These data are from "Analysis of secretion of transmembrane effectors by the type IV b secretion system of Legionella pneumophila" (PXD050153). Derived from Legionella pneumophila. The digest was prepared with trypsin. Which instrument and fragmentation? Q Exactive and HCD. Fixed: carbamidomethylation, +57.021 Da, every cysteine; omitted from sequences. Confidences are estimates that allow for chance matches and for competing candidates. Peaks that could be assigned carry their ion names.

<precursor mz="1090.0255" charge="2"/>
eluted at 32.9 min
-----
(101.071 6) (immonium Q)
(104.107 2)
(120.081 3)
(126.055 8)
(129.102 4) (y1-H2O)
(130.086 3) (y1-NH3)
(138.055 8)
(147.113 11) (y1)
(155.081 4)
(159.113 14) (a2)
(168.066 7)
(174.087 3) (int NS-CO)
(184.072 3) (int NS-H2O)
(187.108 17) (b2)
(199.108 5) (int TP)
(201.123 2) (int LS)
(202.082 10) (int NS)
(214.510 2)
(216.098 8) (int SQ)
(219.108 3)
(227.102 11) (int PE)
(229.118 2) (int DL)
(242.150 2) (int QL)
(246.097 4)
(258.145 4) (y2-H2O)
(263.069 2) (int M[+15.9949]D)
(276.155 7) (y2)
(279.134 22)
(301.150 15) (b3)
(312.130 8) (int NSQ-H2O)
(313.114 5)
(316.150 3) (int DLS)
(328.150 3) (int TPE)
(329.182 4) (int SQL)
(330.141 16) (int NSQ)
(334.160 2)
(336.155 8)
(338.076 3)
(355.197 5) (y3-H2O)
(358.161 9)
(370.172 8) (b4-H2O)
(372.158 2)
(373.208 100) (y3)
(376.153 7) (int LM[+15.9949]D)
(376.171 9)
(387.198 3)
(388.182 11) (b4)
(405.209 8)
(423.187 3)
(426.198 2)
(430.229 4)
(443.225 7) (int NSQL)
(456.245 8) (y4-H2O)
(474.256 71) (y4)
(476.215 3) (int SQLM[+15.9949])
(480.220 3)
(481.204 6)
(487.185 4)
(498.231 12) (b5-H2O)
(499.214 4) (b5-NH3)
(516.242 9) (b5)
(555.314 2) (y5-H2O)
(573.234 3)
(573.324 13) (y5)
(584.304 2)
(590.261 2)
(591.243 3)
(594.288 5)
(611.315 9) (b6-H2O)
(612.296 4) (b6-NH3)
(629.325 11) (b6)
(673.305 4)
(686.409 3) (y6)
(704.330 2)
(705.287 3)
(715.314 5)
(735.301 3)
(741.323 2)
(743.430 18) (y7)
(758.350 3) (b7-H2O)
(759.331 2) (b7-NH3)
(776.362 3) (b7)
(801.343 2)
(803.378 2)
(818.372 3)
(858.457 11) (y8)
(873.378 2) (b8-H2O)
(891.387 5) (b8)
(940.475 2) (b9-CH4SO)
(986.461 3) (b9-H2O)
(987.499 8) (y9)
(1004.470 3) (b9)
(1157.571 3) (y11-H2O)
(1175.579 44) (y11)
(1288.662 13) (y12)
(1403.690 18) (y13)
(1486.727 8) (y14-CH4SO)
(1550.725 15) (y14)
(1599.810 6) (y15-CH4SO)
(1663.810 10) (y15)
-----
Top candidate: SVNSQLM[+15.9949]DLSTEDGLVTPEK, probability 99%
Modified residues: oxidation on M7 | Backbone bonds with an ion: 17 of 19 | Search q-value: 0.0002 | Protein: NADH-quinone oxidoreductase subunit J (JBJ86_04405, A0AAN5PGL2) | Position in protein: 129-148 | Species: Legionella pneumophila